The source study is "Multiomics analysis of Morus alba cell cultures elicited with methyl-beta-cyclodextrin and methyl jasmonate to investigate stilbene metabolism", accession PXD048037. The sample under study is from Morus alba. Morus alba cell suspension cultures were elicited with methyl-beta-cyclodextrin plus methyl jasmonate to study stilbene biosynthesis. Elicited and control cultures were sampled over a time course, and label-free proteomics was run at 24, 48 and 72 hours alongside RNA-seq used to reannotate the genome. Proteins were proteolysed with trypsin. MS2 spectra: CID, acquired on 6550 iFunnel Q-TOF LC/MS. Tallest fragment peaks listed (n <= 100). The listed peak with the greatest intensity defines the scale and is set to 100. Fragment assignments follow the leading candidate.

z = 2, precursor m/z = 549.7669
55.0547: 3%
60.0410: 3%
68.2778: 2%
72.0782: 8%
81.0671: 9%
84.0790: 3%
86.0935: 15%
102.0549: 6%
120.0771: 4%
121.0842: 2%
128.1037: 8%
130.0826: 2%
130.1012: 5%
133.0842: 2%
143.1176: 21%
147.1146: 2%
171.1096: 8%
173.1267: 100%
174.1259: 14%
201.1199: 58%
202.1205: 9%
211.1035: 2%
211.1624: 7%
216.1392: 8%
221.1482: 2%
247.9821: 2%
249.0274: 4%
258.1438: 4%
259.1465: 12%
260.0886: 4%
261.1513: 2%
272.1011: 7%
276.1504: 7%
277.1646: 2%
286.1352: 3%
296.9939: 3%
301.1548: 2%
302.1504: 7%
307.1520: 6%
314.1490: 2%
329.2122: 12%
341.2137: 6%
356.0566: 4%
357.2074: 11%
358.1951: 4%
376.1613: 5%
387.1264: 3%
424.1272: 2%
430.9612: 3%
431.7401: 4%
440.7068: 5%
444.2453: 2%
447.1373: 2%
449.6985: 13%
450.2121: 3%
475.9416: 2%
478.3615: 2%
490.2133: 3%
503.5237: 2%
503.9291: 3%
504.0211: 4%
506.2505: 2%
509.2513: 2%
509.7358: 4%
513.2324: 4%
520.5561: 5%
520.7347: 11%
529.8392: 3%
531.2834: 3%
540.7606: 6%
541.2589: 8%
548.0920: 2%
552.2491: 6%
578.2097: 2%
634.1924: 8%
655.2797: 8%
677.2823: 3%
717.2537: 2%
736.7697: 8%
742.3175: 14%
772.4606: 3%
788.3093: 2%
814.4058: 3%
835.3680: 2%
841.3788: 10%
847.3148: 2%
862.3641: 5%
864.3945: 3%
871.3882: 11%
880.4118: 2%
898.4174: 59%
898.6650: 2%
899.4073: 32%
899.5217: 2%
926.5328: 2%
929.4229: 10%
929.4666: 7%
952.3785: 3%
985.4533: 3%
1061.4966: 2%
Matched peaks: a2 = 173.1267, y8 = 898.4174, b2 = 201.1199, imm(L/I) = 86.0935, y6 = 742.3175, b4 = 357.2074, y7 = 841.3788, y5 = 655.2797, precursor-NH3²⁺ = 541.2589, imm(V) = 72.0782, precursor-H2O²⁺ = 540.7606, y3-H2O = 376.1613, y8-H2O²⁺ = 440.7068, b3 = 258.1438, y9²⁺ = 506.2505, b5 = 444.2453, y1 = 147.1146, y8-H2O = 880.4118
ID: SIGVSNFSC(cam)K [0.99]
Modifications: carbamidomethylation on C9; Molecular formula: C46H75N13O16S; Theoretical neutral mass: 1097.5175 Da; Precursor error: +1.5 ppm; Bonds covered: 6 of 9